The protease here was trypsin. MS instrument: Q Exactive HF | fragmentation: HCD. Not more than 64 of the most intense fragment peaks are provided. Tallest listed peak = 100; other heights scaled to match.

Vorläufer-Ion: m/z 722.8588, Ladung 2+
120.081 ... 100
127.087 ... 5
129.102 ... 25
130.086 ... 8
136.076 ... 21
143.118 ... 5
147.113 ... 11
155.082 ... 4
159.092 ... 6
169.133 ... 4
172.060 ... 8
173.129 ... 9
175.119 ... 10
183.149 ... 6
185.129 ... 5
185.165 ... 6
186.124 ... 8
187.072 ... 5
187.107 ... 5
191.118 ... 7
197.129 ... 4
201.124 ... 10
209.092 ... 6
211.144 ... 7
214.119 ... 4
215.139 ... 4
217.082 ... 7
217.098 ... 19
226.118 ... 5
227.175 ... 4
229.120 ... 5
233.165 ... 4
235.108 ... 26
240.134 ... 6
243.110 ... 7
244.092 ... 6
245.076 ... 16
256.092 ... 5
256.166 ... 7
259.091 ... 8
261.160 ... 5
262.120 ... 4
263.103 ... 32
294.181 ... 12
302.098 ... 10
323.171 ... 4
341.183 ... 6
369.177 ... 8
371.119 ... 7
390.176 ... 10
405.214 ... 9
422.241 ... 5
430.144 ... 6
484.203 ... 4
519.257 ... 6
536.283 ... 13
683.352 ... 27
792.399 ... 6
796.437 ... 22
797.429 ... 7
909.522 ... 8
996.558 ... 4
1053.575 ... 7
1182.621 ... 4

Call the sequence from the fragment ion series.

The precursor sits at m/z 722.8588 with charge 2+, so the neutral mass is 1443.703 Da.

Reading from the C-terminal end, the y series starts at water plus a proton (19.018):
y1 147.113: +128.095 = K
y2 294.181: +147.068 = F
y3 422.241: +128.060 = Q
y4 536.283: +114.042 = N
y5 683.352: +147.069 = F
y6 796.437: +113.085 = L/I
y7 909.522: +113.085 = L/I
y8 996.558: +87.036 = S
y9 1053.575: +57.017 = G
y10 1182.621: +129.046 = E
Spacing between the final y ion and MH+: 262.09 = possibly D + F, or M + M

Result: [262.09]EGSLLFNQFK, incomplete where a mass is shown. Each L may be isoleucine.

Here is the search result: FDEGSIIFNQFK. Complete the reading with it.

The gap of 262.09 is FD, calculated 262.095.
The peptide's calculated mass is 1443.703 Da.

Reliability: near certain
Annotation: {"147.113": "y1", "294.181": "y2", "422.241": "y3", "536.283": "y4", "683.352": "y5", "796.437": "y6", "909.522": "y7", "996.558": "y8", "1053.575": "y9", "1182.621": "y10", "263.103": "b2", "129.102": "y1-H2O", "130.086": "y1-NH3", "405.214": "y3-NH3", "519.257": "y4-NH3", "235.108": "a2", "173.129": "internal SI-CO", "187.072": "internal EG", "201.124": "internal SI", "217.082": "internal DE-CO", "227.175": "internal II", "233.165": "internal IF-CO", "243.110": "internal NQ", "245.076": "internal DE", "261.160": "internal IF", "262.120": "internal FN", "302.098": "internal DEG", "390.176": "internal FNQ", "120.081": "immonium F"}